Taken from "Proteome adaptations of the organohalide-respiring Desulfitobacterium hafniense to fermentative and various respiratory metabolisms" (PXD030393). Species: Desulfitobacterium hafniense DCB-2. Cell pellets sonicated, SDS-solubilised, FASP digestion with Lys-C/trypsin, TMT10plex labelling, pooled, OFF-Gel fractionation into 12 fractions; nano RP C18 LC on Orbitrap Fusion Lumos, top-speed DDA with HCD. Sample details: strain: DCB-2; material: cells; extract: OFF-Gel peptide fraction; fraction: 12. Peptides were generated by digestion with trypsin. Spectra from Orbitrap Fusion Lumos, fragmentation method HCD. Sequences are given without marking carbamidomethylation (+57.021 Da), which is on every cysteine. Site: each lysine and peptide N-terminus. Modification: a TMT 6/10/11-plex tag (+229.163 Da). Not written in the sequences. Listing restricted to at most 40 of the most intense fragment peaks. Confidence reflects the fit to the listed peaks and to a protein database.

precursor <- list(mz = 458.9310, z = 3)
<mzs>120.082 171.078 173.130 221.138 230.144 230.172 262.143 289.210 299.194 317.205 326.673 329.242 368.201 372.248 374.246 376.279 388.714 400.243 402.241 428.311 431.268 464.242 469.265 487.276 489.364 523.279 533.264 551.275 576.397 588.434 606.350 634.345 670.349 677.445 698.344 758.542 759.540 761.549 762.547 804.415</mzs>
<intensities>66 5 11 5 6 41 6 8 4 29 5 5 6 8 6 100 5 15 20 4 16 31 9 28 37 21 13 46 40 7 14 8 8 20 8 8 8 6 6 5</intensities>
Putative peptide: SM[Oxidation]SFTSIK
Confidence in the match: near certain
PTMs: oxidation on M2; Error: +5.9 ppm; Intensity explained: 75%; Backbone bonds with an ion: 7 of 7; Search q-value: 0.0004; Source protein: Putative cell wall binding repeat 2-containing protein (Dhaf_4483, B8FWI6); Location: 873-880; Organism: Desulfitobacterium hafniense; Observed mass: 1373.771 Da
Labelled peaks: y1 = 376.279; y2 = 489.364; y3 = 576.397; y4 = 677.445; b1 = 317.205; b2 = 464.242; b3 = 551.275; b4 = 698.344; b2-64 = 400.243; b3-64 = 487.276; b3-18 = 533.264; b4-64 = 634.345; a1 = 289.210; a3 = 523.279; a4 = 670.349; F immonium = 120.082; tag ion = 230.172